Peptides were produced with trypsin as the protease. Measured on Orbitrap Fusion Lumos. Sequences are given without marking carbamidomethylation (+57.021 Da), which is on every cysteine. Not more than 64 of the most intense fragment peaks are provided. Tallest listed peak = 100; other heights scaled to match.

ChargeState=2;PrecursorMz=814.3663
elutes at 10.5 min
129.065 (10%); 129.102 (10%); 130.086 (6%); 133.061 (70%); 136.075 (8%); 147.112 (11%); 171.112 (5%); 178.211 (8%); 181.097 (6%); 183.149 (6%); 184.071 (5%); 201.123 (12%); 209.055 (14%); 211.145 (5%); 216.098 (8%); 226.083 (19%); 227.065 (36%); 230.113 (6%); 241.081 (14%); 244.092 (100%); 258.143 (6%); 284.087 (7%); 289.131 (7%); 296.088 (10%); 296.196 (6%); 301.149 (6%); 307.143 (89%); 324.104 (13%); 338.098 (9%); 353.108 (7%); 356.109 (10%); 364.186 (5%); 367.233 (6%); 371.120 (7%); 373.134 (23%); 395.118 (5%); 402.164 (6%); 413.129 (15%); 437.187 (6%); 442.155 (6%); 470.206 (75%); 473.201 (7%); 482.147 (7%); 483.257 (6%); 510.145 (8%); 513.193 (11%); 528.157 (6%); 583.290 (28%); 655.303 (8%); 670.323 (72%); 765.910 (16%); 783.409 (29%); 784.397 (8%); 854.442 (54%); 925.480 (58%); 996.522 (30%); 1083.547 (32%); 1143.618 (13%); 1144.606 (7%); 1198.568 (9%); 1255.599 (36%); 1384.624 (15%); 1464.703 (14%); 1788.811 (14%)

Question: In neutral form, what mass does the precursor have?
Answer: First m/z − 1.00728, then × 2: 1626.718 Da.

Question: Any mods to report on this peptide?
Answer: None.

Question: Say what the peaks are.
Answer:
* 147.112 = y1
* 307.143 = y2
* 470.206 = y3
* 583.290 = y4
* 670.323 = y5
* 783.409 = y6
* 854.442 = y7
* 925.480 = y8
* 996.522 = y9
* 1083.547 = y10
* 1198.568 = y11
* 1255.599 = y12
* 244.092 = b2
* 373.134 = b3
* 129.102 = y1-H2O
* 130.086 = y1-NH3
* 289.131 = y2-H2O
* 226.083 = b2-H2O
* 227.065 = b2-NH3
* 356.109 = b3-NH3
* 413.129 = b4-NH3
* 528.157 = b5-NH3
* 216.098 = a2
* 201.123 = int. LS
* 230.113 = int. SAA
* 301.149 = int. SAAA
* 364.186 = int. SLY
* 437.187 = int. LYC
* 136.075 = imm Y

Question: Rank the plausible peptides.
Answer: DQEGDSAAALSLYCK - 0.99

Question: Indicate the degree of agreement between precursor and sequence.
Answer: The expected m/z is 814.3671, making the error -0.9 ppm.

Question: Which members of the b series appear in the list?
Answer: b2 and b3.